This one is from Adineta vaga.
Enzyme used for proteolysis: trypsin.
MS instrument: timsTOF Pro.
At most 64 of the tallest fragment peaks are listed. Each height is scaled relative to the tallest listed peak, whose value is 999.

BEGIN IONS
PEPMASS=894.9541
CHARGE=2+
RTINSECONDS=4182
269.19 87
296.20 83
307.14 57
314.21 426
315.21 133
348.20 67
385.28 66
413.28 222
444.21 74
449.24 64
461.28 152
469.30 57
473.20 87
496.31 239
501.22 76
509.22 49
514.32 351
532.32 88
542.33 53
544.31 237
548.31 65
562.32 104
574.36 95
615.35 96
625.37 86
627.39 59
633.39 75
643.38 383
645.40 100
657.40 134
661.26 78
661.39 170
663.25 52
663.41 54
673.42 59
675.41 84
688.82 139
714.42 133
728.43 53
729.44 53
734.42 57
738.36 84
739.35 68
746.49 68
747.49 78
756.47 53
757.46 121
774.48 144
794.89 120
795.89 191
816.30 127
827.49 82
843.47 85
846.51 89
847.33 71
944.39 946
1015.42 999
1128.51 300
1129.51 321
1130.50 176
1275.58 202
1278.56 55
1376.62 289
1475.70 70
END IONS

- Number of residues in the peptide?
  Peptide length = 15 residues.

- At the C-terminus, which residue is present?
  That is lysine (K).

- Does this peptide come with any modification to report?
  Yes, the peptide carries carbamidomethylation on C11 and carbamidomethylation on C14.

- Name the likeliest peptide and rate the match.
  TVLVTFIAPWC[Carbamidomethyl]GHC[Carbamidomethyl]K
Match confidence: 99%

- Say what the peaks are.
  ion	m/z
b_3-H2O	296.20
y_2	307.14
b_3	314.21
a_4	385.28
b_4	413.28
y_3	444.21
internal LVTF	461.28
b_5-H2O	496.31
y_4	501.22
b_5	514.32
b_6-H2O	643.38
y_5	661.26
b_6	661.39
y_11(2+)	688.82
y_12(2+)	738.36
b_7-H2O	756.47
b_7	774.48
y_13(2+)	794.89
b_8-H2O	827.49
y_6	847.33
y_7	944.39
y_8	1015.42
y_9	1128.51
y_9+i	1129.51
y_10	1275.58
y_11	1376.62
y_12	1475.70

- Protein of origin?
  Protein disulfide-isomerase (XAT740_LOCUS10350, A0A814CVK1, Adineta ricciae), residues 411 to 425; it is shared, with other genes numbering 7.

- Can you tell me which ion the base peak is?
  That peak, m/z 1015.42, is y_8: the last 8 residues (APWCGHCK), charge 1+.

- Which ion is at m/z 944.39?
  The peak at m/z 944.39 is assigned to y_7, which represents the last 7 residues (PWCGHCK), charge 1+.